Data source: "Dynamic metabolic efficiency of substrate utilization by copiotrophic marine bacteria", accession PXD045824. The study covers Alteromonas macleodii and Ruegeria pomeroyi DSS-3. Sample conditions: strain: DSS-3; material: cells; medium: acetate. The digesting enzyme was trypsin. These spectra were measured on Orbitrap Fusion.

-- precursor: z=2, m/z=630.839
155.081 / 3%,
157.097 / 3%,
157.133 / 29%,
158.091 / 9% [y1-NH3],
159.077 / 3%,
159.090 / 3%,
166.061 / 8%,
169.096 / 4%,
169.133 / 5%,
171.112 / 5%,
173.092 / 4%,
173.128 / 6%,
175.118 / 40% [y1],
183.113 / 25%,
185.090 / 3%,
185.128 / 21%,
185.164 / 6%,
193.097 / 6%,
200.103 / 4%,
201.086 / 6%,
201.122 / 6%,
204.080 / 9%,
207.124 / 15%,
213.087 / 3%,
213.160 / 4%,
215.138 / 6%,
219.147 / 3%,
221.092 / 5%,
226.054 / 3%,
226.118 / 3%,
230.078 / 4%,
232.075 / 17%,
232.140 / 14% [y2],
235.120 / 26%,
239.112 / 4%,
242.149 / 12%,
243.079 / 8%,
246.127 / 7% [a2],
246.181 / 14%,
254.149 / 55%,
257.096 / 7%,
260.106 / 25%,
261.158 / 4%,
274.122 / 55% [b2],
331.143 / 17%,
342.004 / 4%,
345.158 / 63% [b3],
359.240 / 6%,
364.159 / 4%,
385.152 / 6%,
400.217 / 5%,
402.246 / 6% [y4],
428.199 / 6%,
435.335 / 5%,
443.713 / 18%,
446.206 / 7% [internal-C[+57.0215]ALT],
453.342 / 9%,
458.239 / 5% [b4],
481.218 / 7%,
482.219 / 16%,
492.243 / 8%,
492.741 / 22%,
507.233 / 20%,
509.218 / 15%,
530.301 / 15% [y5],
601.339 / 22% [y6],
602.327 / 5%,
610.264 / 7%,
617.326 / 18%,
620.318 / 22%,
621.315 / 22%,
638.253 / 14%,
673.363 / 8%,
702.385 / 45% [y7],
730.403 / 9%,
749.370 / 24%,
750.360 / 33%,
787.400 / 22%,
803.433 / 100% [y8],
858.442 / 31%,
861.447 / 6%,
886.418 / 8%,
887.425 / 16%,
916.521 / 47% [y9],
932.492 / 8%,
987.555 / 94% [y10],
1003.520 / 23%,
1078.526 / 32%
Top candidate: LC[+57.0215]ALTTAQAVGR
ID confidence: 0.99
Mods: carbamidomethylation on C2
Chemical formula: C52H93N17O17S
Monoisotopic mass: 1259.6656 Da
Intensity explained: 38%
Protein: Autoinducer-binding transcriptional regulator LuxR (luxR-2, Q5LR45)
Residues: 212-223
Measured neutral mass: 1259.663 Da
Order taken from the database: L1-C2, A9-V10
Probably co-isolated: ALGYANAQDIAR, 2+, precursor 631.83. Ions: b2 185.128, b3 242.149, y3 359.240, y5 602.327, y6 673.363, y7 787.400, y8 858.442, y10 1078.526